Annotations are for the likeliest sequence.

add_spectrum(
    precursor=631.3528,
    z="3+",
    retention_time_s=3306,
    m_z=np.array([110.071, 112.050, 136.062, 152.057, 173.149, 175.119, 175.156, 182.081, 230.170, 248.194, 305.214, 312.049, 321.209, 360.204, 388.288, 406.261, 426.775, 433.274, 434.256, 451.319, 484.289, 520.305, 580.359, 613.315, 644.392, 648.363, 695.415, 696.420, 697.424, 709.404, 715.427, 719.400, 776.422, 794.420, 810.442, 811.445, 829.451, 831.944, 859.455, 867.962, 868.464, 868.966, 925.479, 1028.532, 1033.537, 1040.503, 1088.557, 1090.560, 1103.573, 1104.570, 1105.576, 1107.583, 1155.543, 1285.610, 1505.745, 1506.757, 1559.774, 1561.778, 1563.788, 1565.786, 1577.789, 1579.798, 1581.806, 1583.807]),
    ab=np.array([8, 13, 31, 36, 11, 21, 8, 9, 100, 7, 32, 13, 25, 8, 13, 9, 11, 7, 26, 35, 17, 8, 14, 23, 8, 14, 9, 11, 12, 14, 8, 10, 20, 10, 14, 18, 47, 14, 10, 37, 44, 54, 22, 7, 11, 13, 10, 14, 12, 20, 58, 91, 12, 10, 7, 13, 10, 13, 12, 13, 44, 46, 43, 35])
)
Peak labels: tag ion = 305.21, b2++ = 426.78, y1 = 451.32, b3++ = 484.29, y2 = 580.36, y3 = 709.40, y5 = 925.48, y6 = 1040.50, y7 = 1155.54
Best hit: [+304.2071]-K[+304.2071]DDSEEEK[+304.2071] 90%
Modified residues: a TMTpro tag on the N-terminus, a TMTpro tag on K1 and a TMTpro tag on K8; Precursor error: +0.5 ppm; Intensity explained: 12%; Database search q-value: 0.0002; Source protein: Sarcoplasmic reticulum histidine-rich calcium-binding protein (HRC, P23327); Protein positions: 479-486; Organism: Homo sapiens; Residues whose order the peaks leave open: S4-E5

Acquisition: The material is from Homo sapiens. The proteins were cleaved with trypsin. Instrument and fragmentation method: Orbitrap Exploris 480, HCD.